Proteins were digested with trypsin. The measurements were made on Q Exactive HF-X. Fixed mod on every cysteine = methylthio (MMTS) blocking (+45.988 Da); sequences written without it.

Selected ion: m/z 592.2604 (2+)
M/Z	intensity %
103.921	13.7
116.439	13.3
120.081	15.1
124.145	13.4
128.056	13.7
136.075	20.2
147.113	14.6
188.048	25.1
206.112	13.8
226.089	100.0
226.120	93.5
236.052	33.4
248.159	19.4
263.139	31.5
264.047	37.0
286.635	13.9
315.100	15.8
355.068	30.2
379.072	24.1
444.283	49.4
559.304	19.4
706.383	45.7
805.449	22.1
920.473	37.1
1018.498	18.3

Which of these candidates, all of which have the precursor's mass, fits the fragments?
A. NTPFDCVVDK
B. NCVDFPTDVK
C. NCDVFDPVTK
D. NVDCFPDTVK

Answer C: NCDVFDPVTK. Matched b and y fragment ions: 1 for A, 5 for B, 9 for C and 3 for D.

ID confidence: very strong, 99%
Assigned peaks: 147.113: y1, 248.159: y2, 444.283: y4, 559.304: y5, 706.383: y6, 805.449: y7, 920.473: y8, 264.047: b2, 379.072: b3, 236.052: a2, 120.081: Imm-F